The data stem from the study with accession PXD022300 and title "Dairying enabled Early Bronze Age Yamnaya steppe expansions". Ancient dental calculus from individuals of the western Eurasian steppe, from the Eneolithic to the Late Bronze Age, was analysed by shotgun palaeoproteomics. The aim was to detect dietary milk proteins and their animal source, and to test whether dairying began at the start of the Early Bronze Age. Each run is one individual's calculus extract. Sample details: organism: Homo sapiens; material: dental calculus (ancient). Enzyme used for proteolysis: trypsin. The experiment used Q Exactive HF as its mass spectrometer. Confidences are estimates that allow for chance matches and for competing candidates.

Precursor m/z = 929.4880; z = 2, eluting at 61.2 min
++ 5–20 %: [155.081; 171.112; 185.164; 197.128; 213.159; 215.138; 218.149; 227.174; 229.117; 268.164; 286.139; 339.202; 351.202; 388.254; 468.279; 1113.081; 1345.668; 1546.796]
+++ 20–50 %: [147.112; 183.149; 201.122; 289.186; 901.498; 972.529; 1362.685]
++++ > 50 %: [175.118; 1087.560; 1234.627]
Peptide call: VEGPIQFDAAVDEVVAAK, 0.99
Mods: none; Monoisotopic mass: 1856.9520 Da; Backbone bonds with an ion: 11 of 17; Neutral mass: 1856.961 Da; Order not shown by the fragments: V1-E2, P4-I5, A10-V14
Peak annotations:
* 147.112 = y1
* 155.081 = GP internal
* 171.112 = AV internal
* 201.122 = a2
* 218.149 = y2
* 229.117 = b2
* 268.164 = GPI internal
* 286.139 = b3
* 289.186 = y3
* 339.202 = PIQ internal
* 388.254 = y4
* 901.498 = y9
* 972.529 = y10
* 1087.560 = y11
* 1234.627 = y12
* 1345.668 = y13-NH3
* 1362.685 = y13